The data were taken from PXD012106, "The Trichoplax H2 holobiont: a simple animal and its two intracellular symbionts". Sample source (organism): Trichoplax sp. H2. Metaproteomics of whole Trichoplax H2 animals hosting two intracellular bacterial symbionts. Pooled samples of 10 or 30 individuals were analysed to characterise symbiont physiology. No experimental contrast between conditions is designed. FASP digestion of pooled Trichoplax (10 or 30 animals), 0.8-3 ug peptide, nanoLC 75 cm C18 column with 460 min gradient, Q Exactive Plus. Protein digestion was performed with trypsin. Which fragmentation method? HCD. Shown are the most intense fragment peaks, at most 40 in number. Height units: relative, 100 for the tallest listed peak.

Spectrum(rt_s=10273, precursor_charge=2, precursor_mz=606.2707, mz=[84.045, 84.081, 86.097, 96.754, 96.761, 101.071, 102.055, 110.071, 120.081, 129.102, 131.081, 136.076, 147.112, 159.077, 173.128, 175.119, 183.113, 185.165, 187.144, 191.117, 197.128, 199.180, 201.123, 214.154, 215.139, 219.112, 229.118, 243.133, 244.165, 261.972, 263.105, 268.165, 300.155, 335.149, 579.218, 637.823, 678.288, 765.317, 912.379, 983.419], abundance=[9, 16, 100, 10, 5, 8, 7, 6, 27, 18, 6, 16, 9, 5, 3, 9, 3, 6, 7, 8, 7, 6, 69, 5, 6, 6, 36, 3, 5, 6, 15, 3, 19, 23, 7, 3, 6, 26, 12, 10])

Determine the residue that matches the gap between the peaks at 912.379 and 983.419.
They sit 71.040 apart, and that matches alanine (A) (residue mass 71.037).

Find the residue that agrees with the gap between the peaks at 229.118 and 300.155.
Here the gap is 71.037, a match for alanine (A) with its residue mass of 71.037.

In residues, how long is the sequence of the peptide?
It contains 10 residues.

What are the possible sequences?
DIAFSVEDC(+57.02)R, probability 0.99

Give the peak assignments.
175.119 → y1
335.149 → y2
579.218 → y4
678.288 → y5
765.317 → y6
912.379 → y7
983.419 → y8
229.118 → b2
300.155 → b3
201.123 → a2
191.117 → AF-28 internal
219.112 → AF internal
84.045 → immonium E-18
86.097 → immonium L/I
102.055 → immonium E
120.081 → immonium F